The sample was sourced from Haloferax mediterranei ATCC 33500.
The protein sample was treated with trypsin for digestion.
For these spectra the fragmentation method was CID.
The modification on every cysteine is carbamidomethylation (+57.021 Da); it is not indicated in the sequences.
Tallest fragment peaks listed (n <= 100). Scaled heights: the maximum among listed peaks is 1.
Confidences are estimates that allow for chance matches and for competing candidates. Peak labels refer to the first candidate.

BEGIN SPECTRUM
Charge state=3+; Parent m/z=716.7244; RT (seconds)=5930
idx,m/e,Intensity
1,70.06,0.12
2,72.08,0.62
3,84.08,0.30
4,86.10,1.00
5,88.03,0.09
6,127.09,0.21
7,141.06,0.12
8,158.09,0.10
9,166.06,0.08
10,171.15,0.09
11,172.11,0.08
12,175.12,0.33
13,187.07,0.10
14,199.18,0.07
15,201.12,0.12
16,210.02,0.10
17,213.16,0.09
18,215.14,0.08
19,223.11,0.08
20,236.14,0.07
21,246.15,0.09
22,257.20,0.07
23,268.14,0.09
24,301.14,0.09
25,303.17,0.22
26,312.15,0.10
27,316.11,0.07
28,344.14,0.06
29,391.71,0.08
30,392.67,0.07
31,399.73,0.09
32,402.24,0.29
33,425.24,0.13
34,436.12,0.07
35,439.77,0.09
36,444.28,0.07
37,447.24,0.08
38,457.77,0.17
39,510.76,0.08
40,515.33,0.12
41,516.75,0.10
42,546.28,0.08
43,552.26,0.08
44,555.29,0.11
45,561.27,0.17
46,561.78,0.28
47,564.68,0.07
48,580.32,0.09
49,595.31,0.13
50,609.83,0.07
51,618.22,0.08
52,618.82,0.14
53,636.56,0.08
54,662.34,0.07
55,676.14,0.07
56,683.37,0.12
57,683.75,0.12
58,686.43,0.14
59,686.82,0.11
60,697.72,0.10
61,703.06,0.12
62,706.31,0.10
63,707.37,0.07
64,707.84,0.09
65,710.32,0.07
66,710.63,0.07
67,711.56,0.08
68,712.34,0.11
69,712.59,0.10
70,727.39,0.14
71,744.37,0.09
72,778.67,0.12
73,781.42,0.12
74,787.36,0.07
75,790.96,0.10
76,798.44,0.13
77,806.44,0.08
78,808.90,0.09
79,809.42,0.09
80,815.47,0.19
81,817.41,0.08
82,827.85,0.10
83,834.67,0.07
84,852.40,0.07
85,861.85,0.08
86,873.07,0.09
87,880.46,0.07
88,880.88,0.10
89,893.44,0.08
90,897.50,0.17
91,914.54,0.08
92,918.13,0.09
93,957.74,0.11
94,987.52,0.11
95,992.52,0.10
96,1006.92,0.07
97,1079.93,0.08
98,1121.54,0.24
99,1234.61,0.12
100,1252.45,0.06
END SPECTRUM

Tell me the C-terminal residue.
Arginine (R)

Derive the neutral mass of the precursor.
2147.151 Da [(m/z − 1.00728) × 3].

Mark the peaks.
175.12 -> y1 | 303.17 -> y2 | 402.24 -> y3 | 515.33 -> y4 | 686.43 -> y5 | 815.47 -> y6 | 914.54 -> y7 | 457.77 -> y7 2+ | 707.37 -> b6 | 806.44 -> b7 | 992.52 -> b9 | 1121.54 -> b10 | 561.27 -> b10 2+ | 1234.61 -> b11 | 817.41 -> b14 2+ | 987.52 -> b17 2+ | 158.09 -> y1-NH3 | 798.44 -> y6-NH3 | 399.73 -> y6-NH3 2+ | 897.50 -> y7-NH3 | 552.26 -> b10-H2O 2+ | 808.90 -> b14-NH3 2+ | 199.18 -> a2 | 316.11 -> int(ADE) | 72.08 -> imm V | 86.10 -> imm L/I

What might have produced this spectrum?
LLVHEDVADELVEK[Carbamyl]IVQR
ID confidence: probable, 90%
Competing matches: -

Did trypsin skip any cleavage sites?
None present.

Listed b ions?
b6, b7, b9, b10, b11, b14 and b17.

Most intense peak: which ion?
Identity of m/z 86.10: imm L/I - the immonium ion of leucine or isoleucine.